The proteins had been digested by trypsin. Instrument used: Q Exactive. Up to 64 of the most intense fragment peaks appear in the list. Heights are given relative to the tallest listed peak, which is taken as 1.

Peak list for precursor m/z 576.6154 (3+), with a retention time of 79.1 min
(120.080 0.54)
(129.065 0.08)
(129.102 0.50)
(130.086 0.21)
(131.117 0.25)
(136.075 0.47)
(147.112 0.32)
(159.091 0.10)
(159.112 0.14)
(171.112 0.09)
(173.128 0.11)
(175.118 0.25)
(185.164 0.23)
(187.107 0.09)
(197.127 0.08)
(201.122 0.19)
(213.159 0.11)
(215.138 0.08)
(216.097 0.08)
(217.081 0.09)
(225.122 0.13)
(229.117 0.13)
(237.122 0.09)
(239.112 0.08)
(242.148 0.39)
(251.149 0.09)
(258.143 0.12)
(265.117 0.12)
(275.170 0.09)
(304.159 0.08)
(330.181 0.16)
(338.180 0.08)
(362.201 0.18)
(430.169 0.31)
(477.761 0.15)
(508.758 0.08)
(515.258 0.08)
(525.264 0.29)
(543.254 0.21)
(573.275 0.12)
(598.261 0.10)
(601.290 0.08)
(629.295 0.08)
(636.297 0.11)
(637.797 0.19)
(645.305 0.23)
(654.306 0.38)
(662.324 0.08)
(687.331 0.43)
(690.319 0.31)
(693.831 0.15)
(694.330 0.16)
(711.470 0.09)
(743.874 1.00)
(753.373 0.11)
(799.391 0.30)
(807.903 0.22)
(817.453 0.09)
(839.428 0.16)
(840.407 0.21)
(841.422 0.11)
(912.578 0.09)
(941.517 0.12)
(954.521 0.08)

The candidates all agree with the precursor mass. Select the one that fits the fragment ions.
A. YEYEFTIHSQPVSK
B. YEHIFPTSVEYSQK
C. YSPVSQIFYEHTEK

YEHIFPTSVEYSQK (B). Matches among the b and y ions: 1 for A, 10 for B and 2 for C.

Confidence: very strong
Annotated peaks:
120.080: immonium F
129.102: y1-18
130.086: y1-17
136.075: immonium Y
147.112: y1
258.143: y2-17
265.117: a2
275.170: y2
362.201: y3
430.169: b3
515.258: a4
525.264: y4
543.254: b4
636.297: y5-18
654.306: y5
662.324: a5
690.319: b5
753.373: y6
840.407: y7